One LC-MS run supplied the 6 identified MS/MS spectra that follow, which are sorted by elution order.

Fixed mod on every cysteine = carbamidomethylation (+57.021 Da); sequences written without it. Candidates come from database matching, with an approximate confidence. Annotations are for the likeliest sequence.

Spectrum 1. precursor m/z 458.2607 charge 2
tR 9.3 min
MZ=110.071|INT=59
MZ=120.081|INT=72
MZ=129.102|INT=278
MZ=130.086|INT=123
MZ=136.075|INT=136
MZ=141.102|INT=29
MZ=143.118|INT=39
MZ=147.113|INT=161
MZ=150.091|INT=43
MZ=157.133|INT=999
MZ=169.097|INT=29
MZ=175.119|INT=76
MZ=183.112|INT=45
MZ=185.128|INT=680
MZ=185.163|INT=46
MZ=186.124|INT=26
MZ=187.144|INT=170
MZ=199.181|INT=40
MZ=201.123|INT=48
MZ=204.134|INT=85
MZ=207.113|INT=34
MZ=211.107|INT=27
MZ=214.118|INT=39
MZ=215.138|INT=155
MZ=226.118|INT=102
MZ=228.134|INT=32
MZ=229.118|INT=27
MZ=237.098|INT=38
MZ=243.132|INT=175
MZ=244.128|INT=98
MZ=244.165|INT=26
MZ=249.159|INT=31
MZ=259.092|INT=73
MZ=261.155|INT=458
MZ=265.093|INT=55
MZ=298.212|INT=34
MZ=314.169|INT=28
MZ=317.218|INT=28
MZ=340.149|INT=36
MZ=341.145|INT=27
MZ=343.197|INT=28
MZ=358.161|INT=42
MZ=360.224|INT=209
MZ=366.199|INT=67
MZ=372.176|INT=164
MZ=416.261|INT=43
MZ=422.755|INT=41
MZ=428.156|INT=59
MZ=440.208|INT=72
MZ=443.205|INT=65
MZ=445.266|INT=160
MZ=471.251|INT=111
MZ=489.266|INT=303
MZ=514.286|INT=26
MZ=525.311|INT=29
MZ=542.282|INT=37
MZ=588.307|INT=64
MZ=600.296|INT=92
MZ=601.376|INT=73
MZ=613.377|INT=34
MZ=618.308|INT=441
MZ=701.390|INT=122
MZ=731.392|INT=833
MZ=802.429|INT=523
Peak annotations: [(147.113, "y1"), (261.155, "y2"), (360.224, "y3"), (489.266, "y4"), (618.308, "y5"), (731.392, "y6"), (366.199, "y6(2+)"), (802.429, "y7"), (185.128, "b2"), (298.212, "b3"), (129.102, "y1-H2O"), (130.086, "y1-NH3"), (244.128, "y2-NH3"), (343.197, "y3-NH3"), (471.251, "y4-H2O"), (600.296, "y5-H2O"), (157.133, "a2"), (186.124, "int VN-CO"), (201.123, "int EV-CO"), (211.107, "int EV-H2O"), (214.118, "int VN"), (215.138, "int LE-CO"), (229.118, "int EV"), (243.132, "int LE"), (259.092, "int EE"), (314.169, "int ALE"), (340.149, "int EEV-H2O"), (358.161, "int EEV"), (372.176, "int LEE")]
Plausible peptides:
* LALEEVNK (0.99)
Modifications: none
Mass error: -0.5 ppm
Cleavages seen: 7 of 7
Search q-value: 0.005
Protein's organism: Dictyostelium discoideum
Precursor neutral mass: 914.507 Da

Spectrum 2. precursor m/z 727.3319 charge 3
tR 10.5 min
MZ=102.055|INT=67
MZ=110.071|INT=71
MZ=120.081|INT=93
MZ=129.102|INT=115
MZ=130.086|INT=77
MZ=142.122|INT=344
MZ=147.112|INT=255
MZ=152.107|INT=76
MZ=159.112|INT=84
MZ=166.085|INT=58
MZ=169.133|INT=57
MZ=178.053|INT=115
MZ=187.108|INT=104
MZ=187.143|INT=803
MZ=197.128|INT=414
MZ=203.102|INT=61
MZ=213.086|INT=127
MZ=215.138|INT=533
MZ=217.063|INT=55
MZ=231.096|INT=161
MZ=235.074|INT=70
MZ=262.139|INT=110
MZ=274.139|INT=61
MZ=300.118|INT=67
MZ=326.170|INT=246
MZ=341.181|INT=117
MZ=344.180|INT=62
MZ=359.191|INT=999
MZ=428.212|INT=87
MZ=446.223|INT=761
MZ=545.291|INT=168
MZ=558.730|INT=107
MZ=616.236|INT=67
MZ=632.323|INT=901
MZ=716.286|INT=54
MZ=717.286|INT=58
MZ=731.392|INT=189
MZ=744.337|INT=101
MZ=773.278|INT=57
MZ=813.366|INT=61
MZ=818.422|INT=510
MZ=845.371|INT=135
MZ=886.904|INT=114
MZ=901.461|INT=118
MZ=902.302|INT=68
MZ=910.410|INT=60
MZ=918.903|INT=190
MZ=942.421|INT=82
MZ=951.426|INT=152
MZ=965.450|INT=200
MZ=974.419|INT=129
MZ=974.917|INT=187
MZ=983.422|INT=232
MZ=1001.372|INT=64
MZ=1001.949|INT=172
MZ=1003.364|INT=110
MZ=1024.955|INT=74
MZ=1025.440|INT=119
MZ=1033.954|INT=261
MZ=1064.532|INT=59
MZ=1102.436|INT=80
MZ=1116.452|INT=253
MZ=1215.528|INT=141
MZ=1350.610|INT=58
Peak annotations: [(147.112, "y1"), (262.139, "y2"), (359.191, "y3"), (446.223, "y4"), (545.291, "y5"), (632.323, "y6"), (731.392, "y7"), (818.422, "y8"), (965.450, "y9"), (1064.532, "y10"), (1350.610, "y13"), (744.337, "y14(2+)"), (845.371, "y16(2+)"), (918.903, "y17(2+)"), (983.422, "y18(2+)"), (1033.954, "y19(2+)"), (215.138, "b2"), (344.180, "b3"), (1116.452, "b10"), (558.730, "b10(2+)"), (1215.528, "b11"), (129.102, "y1-H2O"), (130.086, "y1-NH3"), (341.181, "y3-H2O"), (428.212, "y4-H2O"), (901.461, "y9-CH4SO"), (813.366, "y16-CH4SO(2+)"), (886.904, "y17-CH4SO(2+)"), (951.426, "y18-CH4SO(2+)"), (974.419, "y18-H2O(2+)"), (974.917, "y18-NH3(2+)"), (1001.949, "y19-CH4SO(2+)"), (1025.440, "y19-NH3(2+)"), (197.128, "b2-H2O"), (326.170, "b3-H2O"), (716.286, "b13-H2O(2+)"), (187.143, "a2"), (159.112, "int SV-CO"), (187.108, "int SV"), (203.102, "int TE-CO"), (213.086, "int PD"), (217.063, "int M[Oxidation]S-H2O"), (231.096, "int TE"), (235.074, "int M[Oxidation]S"), (274.139, "int SVS"), (300.118, "int SPD"), (102.055, "immonium E"), (110.071, "immonium H"), (120.081, "immonium F")]
Plausible peptides:
* ITEFSDHNGDVM[Oxidation]SVSVSPDK (0.99)
Modifications: oxidation on M12
Mass error: -0.0 ppm
Cleavages seen: 16 of 19
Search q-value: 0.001
Protein's organism: Dictyostelium discoideum
Precursor neutral mass: 2178.974 Da

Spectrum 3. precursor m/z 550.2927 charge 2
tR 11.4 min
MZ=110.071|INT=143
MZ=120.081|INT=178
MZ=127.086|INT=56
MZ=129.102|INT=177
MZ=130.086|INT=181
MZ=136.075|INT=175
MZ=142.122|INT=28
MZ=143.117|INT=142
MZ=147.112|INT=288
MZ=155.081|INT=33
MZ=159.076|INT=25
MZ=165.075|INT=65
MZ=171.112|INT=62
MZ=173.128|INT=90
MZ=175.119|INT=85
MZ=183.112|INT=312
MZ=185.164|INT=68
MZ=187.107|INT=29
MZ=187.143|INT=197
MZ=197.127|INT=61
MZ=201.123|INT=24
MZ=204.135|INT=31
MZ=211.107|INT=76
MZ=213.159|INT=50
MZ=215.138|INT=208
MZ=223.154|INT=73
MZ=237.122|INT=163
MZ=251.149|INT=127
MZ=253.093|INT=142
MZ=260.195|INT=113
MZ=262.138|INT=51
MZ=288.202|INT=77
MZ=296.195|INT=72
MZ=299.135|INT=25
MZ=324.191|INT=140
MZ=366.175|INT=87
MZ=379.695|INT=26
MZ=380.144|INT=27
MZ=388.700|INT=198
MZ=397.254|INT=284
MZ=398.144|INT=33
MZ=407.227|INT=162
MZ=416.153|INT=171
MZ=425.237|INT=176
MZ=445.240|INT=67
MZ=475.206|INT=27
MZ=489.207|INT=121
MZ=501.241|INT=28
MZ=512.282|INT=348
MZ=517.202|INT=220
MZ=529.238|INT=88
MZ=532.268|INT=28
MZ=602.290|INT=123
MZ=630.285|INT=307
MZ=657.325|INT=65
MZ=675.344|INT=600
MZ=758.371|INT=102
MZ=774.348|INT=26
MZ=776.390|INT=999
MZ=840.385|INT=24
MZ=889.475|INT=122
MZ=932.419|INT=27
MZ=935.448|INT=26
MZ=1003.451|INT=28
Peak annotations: [(147.112, "y1"), (260.195, "y2"), (397.254, "y3"), (512.282, "y4"), (675.344, "y5"), (776.390, "y6"), (388.700, "y6(2+)"), (889.475, "y7"), (445.240, "y7(2+)"), (211.107, "b2"), (324.191, "b3"), (425.237, "b4"), (840.385, "b7"), (129.102, "y1-H2O"), (130.086, "y1-NH3"), (379.695, "y6-H2O(2+)"), (407.227, "b4-H2O"), (183.112, "a2"), (296.195, "a3"), (185.164, "int VI-CO"), (187.143, "int IT-CO"), (197.127, "int IT-H2O"), (213.159, "int VI"), (215.138, "int IT"), (223.154, "int HI-CO"), (251.149, "int HI"), (253.093, "int DH"), (366.175, "int DHI"), (380.144, "int TYD"), (416.153, "int YDH"), (517.202, "int TYDH"), (529.238, "int YDHI"), (110.071, "immonium H"), (136.075, "immonium Y")]
Plausible peptides:
* [Gln->pyro-Glu]-QVITYDHIK (0.99)
Modifications: cyclisation to pyroglutamate on the N-terminus
Mass error: -0.1 ppm
Cleavages seen: 7 of 8
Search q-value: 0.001
Protein's organism: Dictyostelium discoideum
Precursor neutral mass: 1098.571 Da

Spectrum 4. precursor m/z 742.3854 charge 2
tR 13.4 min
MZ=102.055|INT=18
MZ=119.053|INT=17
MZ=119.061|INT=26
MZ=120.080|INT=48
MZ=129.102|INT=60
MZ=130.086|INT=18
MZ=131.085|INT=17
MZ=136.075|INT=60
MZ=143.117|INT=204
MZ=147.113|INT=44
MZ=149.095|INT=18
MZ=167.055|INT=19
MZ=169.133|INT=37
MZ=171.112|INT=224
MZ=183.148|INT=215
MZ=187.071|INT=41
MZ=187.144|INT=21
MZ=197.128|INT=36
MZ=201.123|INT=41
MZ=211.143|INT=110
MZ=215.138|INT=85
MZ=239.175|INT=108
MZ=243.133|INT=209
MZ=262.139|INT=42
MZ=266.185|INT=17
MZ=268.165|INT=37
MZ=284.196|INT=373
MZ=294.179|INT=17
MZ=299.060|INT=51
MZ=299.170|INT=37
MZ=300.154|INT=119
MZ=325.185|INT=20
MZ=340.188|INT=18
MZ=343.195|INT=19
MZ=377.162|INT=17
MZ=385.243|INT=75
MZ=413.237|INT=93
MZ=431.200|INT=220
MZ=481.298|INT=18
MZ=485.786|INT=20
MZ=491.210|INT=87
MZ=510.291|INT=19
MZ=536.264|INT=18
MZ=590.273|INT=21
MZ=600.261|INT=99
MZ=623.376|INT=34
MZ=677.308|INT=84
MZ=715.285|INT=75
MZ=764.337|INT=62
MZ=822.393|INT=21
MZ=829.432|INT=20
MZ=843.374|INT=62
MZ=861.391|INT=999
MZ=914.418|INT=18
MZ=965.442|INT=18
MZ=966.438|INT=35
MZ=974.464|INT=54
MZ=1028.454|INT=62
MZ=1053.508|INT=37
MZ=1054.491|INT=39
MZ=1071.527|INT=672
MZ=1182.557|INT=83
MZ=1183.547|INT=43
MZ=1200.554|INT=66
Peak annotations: [(147.113, "y1"), (262.139, "y2"), (377.162, "y3"), (491.210, "y4"), (590.273, "y5"), (677.308, "y6"), (764.337, "y7"), (861.391, "y8"), (431.200, "y8(2+)"), (974.464, "y9"), (1071.527, "y10"), (536.264, "y10(2+)"), (1200.554, "y11"), (171.112, "b2"), (284.196, "b3"), (413.237, "b4"), (510.291, "b5"), (623.376, "b6"), (129.102, "y1-H2O"), (130.086, "y1-NH3"), (843.374, "y8-H2O"), (1053.508, "y10-H2O"), (1054.491, "y10-NH3"), (1182.557, "y11-H2O"), (1183.547, "y11-NH3"), (266.185, "b3-H2O"), (143.117, "a2"), (385.243, "a4"), (183.148, "int PI-CO"), (211.143, "int PI"), (215.138, "int IE-CO"), (243.133, "int IE"), (340.188, "int IEP"), (600.261, "int PSSVND"), (102.055, "immonium E")]
Plausible peptides:
* GLIEPIPSSVNDDK (0.99)
Modifications: none
Mass error: -0.2 ppm
Cleavages seen: 12 of 13
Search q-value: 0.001
Protein's organism: Dictyostelium discoideum
Precursor neutral mass: 1482.756 Da

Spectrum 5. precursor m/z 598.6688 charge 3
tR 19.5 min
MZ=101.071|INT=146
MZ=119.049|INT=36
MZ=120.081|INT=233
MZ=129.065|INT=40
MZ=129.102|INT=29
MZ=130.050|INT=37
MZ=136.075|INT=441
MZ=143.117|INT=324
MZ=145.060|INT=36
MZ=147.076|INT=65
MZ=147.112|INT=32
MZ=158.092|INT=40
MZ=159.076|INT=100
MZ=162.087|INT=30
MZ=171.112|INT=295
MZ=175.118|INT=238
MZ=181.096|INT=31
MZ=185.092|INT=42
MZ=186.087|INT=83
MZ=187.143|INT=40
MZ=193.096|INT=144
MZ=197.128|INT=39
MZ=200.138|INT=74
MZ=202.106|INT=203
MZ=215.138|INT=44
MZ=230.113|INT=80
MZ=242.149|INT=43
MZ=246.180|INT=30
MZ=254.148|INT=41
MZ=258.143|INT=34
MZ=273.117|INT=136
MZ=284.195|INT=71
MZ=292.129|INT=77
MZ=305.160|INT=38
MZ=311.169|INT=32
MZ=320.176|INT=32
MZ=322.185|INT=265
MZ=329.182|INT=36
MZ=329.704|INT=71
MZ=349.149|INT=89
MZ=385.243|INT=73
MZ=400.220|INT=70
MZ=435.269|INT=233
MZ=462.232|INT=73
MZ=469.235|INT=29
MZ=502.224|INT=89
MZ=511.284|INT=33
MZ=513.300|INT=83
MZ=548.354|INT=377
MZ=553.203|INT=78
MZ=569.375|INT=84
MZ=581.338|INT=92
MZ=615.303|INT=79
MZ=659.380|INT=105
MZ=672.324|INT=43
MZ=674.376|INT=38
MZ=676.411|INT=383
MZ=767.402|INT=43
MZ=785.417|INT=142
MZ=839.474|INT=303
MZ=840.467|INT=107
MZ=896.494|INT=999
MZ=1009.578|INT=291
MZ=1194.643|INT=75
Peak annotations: [(175.118, "y1"), (322.185, "y2"), (435.269, "y3"), (548.354, "y4"), (676.411, "y5"), (839.474, "y6"), (896.494, "y7"), (1009.578, "y8"), (171.112, "b2"), (284.195, "b3"), (385.243, "b4"), (513.300, "b6"), (785.417, "b9"), (158.092, "y1-NH3"), (305.160, "y2-NH3"), (659.380, "y5-NH3"), (767.402, "b9-H2O"), (143.117, "a2"), (129.065, "int GA"), (145.060, "int SG"), (159.076, "int TG"), (186.087, "int GQ"), (187.143, "int IT-CO"), (197.128, "int IT-H2O"), (215.138, "int IT"), (230.113, "int TGA"), (242.149, "int QI"), (273.117, "int SGQ"), (292.129, "int YQ"), (349.149, "int GYQ"), (462.232, "int QIGY"), (101.071, "immonium Q"), (120.081, "immonium F"), (136.075, "immonium Y")]
Plausible peptides:
* VAITGASGQIGYQLLFR (0.99)
Modifications: none
Mass error: +0.6 ppm
Cleavages seen: 12 of 16
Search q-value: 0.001
Protein's organism: Dictyostelium discoideum
Precursor neutral mass: 1792.985 Da

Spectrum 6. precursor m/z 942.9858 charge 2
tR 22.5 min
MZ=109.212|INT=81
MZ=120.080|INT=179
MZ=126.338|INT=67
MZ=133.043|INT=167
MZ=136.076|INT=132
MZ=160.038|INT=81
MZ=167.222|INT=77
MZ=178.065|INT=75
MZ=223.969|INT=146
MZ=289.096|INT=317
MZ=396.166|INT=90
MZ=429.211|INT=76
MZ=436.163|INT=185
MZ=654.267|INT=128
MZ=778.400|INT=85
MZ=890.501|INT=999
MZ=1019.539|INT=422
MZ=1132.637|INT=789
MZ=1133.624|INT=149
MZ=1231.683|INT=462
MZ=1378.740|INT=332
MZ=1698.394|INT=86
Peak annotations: [(890.501, "y7"), (1019.539, "y8"), (1132.637, "y9"), (1231.683, "y10"), (1378.740, "y11"), (654.267, "b5"), (289.096, "int CQ"), (436.163, "int FCQ"), (120.080, "immonium F"), (133.043, "immonium C(cam)"), (136.076, "immonium Y")]
Plausible peptides:
* AFCQFVLEPIYQLTR (0.90)
Modifications: only the fixed ones
Mass error: -1.8 ppm
Cleavages seen: 5 of 14
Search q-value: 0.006
Protein's organism: Dictyostelium discoideum
Precursor neutral mass: 1883.957 Da

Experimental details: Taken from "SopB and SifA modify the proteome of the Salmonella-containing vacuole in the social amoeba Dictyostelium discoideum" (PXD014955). Organisms in this study: Dictyostelium discoideum and Salmonella enterica subsp. enterica serovar Typhimurium str. 14028S. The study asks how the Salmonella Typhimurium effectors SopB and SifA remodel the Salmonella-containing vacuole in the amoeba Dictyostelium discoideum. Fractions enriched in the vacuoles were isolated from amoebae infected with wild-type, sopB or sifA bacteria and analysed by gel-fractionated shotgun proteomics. Digestion was done with trypsin. Fragmentation by HCD; spectra measured on Q Exactive.